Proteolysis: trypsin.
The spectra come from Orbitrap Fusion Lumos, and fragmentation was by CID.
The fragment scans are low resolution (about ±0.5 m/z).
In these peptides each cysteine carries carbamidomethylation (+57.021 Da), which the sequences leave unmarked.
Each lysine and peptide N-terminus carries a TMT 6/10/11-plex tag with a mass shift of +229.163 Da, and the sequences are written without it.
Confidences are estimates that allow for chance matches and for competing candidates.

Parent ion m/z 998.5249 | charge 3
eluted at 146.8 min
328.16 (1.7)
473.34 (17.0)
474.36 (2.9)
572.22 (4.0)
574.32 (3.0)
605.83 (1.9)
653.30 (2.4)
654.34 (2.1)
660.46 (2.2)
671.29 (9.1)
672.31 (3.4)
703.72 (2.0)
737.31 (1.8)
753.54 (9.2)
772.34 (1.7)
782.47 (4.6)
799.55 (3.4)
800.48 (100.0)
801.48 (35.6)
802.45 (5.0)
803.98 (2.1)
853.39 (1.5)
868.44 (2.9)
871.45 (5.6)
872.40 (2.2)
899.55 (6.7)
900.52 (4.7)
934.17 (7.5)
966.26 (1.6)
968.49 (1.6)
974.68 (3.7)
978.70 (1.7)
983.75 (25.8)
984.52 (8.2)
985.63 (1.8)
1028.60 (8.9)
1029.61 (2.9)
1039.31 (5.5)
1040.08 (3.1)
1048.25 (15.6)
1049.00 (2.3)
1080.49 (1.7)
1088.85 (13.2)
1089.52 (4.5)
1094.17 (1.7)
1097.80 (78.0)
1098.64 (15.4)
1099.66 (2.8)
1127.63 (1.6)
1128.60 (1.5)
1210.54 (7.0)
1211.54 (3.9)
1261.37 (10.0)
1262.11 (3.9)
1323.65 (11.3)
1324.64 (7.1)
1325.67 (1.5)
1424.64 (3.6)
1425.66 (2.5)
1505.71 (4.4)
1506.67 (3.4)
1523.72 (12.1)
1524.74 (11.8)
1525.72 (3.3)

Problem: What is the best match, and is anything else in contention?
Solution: DSSSMMQTLLTVTQNVEVPETPK, 99%

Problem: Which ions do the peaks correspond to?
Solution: 800.48 y5, 1097.80 b18²⁺, 801.48 y5+i, 983.75 b16²⁺, 473.34 y2, 1048.25 b17²⁺, 1088.85 b18-H2O²⁺, 1523.72 b12, 1524.74 b12+i, 1323.65 b10, 1261.37 b21²⁺, 753.54 b12-H2O²⁺, 1028.60 y7, 934.17 b15²⁺, 1324.64 b10+i, 1210.54 b9, 899.55 y6, 900.52 y6+i, 782.47 y5-H2O, 1505.71 b12-H2O, 1211.54 b9+i, 974.68 b16-H2O²⁺, 1424.64 b11, 1506.67 b12-H2O+i, 574.32 y3, 1029.61 y7+i, 868.44 b6, 474.36 y2+i, 1425.66 b11+i, 803.98 b13-H2O²⁺, 737.31 b5, 1127.63 y8